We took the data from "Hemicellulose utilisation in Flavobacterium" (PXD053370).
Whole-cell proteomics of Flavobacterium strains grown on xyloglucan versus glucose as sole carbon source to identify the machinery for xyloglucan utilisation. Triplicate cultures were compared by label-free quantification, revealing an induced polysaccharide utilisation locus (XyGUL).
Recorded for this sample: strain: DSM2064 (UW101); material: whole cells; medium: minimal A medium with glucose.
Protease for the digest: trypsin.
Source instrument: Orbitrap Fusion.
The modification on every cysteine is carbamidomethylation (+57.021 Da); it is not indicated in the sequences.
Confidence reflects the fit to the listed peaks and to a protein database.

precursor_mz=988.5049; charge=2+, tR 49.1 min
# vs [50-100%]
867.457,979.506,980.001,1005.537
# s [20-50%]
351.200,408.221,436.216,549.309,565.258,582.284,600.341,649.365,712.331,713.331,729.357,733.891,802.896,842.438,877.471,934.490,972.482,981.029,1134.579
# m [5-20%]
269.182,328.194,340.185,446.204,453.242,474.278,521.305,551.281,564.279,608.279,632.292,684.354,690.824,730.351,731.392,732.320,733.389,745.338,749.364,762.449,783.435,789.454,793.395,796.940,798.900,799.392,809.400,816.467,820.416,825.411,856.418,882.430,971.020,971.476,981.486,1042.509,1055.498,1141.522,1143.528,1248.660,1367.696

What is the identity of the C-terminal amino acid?
Lysine, written K.

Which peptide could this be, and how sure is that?
  QNPIEFIEAGDIGAAVGFK | 99%

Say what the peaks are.
340.19 internal-PIE
351.20 y3
436.22 b4-NH3
453.24 b4
521.31 y5
564.28 b5-H2O
565.26 b5-NH3
582.28 b5
649.37 y7
712.33 b6-NH3
729.36 b6
762.45 y8
825.41 b7-NH3
842.44 b7
867.46 y17 2+
877.47 y9
934.49 y10
971.48 b8
979.51 prec-H2O 2+
980.00 prec-NH3 2+
1005.54 y11
1042.51 b9
1134.58 y12

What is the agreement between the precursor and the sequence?
We calculate m/z 988.5098, so the error is -5.0 ppm.